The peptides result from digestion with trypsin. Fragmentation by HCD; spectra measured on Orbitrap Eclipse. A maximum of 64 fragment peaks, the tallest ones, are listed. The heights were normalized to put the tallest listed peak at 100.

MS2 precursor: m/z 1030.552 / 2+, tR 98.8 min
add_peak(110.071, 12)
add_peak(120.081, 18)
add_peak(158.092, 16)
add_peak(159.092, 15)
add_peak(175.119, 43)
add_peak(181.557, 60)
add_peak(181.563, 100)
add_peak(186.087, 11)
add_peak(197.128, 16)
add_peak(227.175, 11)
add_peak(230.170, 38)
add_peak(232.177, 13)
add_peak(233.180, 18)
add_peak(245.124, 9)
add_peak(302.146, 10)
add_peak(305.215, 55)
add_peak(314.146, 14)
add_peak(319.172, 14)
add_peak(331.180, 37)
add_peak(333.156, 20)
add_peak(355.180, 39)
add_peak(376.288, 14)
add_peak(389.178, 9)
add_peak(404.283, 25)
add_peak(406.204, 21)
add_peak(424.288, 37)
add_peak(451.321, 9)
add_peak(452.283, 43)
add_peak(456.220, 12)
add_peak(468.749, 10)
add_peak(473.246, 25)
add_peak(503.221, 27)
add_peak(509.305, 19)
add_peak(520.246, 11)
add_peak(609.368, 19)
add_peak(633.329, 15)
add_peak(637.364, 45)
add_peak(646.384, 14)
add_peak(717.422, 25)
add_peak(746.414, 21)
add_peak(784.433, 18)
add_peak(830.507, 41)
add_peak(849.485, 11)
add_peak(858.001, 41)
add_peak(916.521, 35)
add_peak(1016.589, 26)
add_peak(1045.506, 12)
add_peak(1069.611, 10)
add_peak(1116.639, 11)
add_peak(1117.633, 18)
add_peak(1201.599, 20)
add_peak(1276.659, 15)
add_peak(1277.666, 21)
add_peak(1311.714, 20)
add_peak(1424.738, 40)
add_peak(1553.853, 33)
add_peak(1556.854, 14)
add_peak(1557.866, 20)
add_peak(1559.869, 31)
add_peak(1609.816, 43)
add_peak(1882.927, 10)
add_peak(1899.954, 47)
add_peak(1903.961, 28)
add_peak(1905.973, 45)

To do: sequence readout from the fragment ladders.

The precursor at m/z 1030.552, charge 2+, has a neutral mass of 2059.089 Da.

From the C-terminus, the y series, with water plus one proton (19.018) as its origin:
y1 175.119: +156.101 = R
y3 319.172: +144.053 = a gap, perhaps G + S
y4 406.204: +87.032 = S
y5 520.246: +114.042 = N
y6 633.329: +113.083 = L/I
y7 746.414: +113.085 = L/I
y9 916.521: +170.107 = a gap, perhaps A + V, or G + L/I
y11 1116.639: +200.118 = a gap, perhaps L/I + S, or T + V
y12 1276.659: +160.020 = C(+57.02)
Going from the last y ion to the whole peptide (MH+): 783.44 = a gap that this step does not resolve

b ladder, read from the N-terminal end, beginning with a proton (1.007):
b1 452.283: +451.276 = F with the terminal +304.21
b2 509.305: +57.022 = G
b3 637.364: +128.059 = Q
b4 784.433: +147.069 = F
b6 1045.506: +261.073 = a gap, perhaps C(+57.02) + T, or M(+15.99) + N
b 1201.599: +156.093 = a gap, perhaps R, or G + V

b 1045.506 plus y 1116.639 differs from the neutral mass plus two protons by 101.04 = T
b 1045.506 plus y 916.521 differs from the neutral mass plus two protons by 99.08 = V
b 1201.599 plus y 916.521 differs from the neutral mass plus two protons by 57.02 = G
b 1201.599 plus y 746.414 differs from the neutral mass plus two protons by 113.09 = L/I

Putting the steps together: [TMTpro]-FGQFC[Carbamidomethyl]TVGLLLNS<gap 144.053>R. This is not a full sequence. Mass does not tell L from I, so L stands for either.

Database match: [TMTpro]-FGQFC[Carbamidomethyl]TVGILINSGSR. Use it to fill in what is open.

- GS: calculated 144.053, observed 144.053
Whole peptide: calculated 2059.085 Da, measured 2059.089.

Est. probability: 99%
Annotated peaks: 175.119: y1 | 319.172: y3 | 406.204: y4 | 520.246: y5 | 633.329: y6 | 746.414: y7 | 916.521: y9 | 1116.639: y11 | 1276.659: y12 | 452.283: b1 | 509.305: b2 | 637.364: b3 | 784.433: b4 | 1045.506: b6 | 1201.599: b8 | 158.092: y1-NH3 | 245.124: y2-NH3 | 302.146: y3-NH3 | 389.178: y4-NH3 | 503.221: y5-NH3 | 424.288: a1 | 609.368: a3 | 333.156: internal-GQF | 120.081: imm. F | 305.215: cleaved tag | 1277.666: y12 isotope